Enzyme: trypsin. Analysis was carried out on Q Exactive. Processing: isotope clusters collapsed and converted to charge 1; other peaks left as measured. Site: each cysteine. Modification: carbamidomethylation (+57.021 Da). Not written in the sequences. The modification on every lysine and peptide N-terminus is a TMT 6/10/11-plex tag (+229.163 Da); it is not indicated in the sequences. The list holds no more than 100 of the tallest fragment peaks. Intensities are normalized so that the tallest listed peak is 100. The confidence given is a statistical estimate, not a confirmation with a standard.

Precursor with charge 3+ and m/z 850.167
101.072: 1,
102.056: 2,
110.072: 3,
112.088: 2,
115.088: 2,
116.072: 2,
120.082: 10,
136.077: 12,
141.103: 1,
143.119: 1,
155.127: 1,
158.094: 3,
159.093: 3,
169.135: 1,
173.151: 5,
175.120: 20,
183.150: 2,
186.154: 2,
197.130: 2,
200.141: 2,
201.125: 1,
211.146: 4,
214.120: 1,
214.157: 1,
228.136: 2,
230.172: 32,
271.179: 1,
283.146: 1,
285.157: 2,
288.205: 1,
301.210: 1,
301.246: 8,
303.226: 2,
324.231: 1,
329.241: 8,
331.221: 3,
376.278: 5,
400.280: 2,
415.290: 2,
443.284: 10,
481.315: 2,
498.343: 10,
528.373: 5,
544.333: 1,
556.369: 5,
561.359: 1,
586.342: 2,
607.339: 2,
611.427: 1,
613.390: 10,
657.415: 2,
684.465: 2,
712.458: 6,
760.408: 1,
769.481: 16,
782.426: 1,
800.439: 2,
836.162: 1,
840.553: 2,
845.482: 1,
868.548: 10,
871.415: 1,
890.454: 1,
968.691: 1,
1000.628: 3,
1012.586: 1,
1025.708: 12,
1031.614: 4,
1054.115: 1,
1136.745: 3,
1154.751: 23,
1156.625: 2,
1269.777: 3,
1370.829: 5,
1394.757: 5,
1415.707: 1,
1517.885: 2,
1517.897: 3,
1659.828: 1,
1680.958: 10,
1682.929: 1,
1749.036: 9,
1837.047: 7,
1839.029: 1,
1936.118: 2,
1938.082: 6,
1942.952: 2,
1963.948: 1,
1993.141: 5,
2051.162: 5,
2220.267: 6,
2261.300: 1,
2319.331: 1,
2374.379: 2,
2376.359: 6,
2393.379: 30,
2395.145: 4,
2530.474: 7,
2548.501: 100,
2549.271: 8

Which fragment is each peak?
175.120: y1+, 288.205: y2+, 498.343: y4+, 611.427: y5+, 968.691: y6+, 1025.708: y7+, 1154.751: y8+, 1269.777: y9+, 1370.829: y10+, 1517.885: y11+, 1680.958: y12+, 1837.047: y14+, 1936.118: y15+, 1993.141: y16+, 2220.267: y18+, 329.241: b1+, 443.284: b2+, 556.369: b3+, 613.390: b4+, 712.458: b5+, 769.481: b6+, 868.548: b7+, 1031.614: b8+, 1394.757: b11+, 1938.082: b14+, 2051.162: b15+, 2261.300: b17+, 2374.379: b18+, 158.094: y1-NH3+, 271.179: y2-NH3+, 481.315: y4-NH3+, 1136.745: y8-H2O+, 301.246: a1+, 415.290: a2+, 528.373: a3+, 684.465: a5+, 840.553: a7+, 2548.501: p+, 183.150: internal-IP-CO, 200.141: internal-NL-CO, 211.146: internal-IP, 214.120: internal-GVG, 228.136: internal-NL, 285.157: internal-NLG, 324.231: internal-IPL, 544.333: internal-EGK, 657.415: internal-EGKI, 102.056: imm(E), 112.088: imm(R-NH3), 120.082: imm(F), 136.077: imm(Y), 230.172: whole tag

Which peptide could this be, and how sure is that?
VNLGVGVYFTDEGKIPLLR (99%)

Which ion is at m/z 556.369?
m/z 556.369 represents b3+, namely the first 3 residues (VNL), charge 1+.

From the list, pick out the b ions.
b1, b2, b3, b4, b5, b6, b7, b8, b11, b14, b15, b17 and b18.

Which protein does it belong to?
Aminotransferase (tyrB1, Q0KCH9), residues 31 to 49.